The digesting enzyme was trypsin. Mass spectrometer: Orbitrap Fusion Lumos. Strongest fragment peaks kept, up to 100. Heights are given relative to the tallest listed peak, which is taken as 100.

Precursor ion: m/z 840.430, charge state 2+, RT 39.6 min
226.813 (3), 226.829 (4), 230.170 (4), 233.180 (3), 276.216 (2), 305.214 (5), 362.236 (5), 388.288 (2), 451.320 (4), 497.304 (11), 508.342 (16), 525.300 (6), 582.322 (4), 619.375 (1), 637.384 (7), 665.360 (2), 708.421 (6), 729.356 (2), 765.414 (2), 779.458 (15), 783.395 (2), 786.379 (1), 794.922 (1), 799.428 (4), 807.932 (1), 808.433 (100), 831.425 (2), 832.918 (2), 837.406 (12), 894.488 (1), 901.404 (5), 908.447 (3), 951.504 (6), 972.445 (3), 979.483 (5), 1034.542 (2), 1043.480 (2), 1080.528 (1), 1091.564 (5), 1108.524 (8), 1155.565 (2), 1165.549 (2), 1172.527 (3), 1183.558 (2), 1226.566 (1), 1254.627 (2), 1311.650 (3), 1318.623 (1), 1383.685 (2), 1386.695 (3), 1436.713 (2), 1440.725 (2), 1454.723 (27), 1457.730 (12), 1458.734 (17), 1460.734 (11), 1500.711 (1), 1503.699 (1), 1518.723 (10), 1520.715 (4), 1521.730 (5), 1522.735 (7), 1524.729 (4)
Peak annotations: y1 +K[TMTpro] = 451.320, y2 +G = 508.342, y3 +E = 637.384, y4 +A = 708.421, y5 +A = 779.458, y6 +D = 894.488, y7 +G = 951.504, y9 +GM[Oxidation] = 1155.565, y10 +Y = 1318.623, b1 +[TMTpro]-G = 362.236, b2 +Y = 525.300, b3 +G = 582.322, b4 +M[Oxidation] = 729.356, b5 +G = 786.379, b6 +D = 901.404, b7 +A = 972.445, b8 +A = 1043.480, b9 +E = 1172.527, y3-H2O = 619.375, y8-CH4SO = 1034.542, y8-H2O = 1080.528, y9-CH4SO = 1091.564, y10-CH4SO = 1254.627, b4-CH4SO = 665.360, b6-CH4SO = 837.406, b7-CH4SO = 908.447, b8-CH4SO = 979.483, b9-CH4SO = 1108.524, b10-CH4SO = 1165.549, a2 = 497.304, p-CH4SO++ = 808.433, p-H2O++ = 831.425, tag ion = 305.214
Likeliest peptide: [TMTpro]-GYGM[Oxidation]GDAAEGK[TMTpro]
Match confidence: 99%
Chemical formula: C59[13C]14H116N14[15N]4O24S; Cleavages seen: 10 of 10; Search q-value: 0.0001; Precursor neutral mass: 1678.845 Da; Residues the ladder does not order: none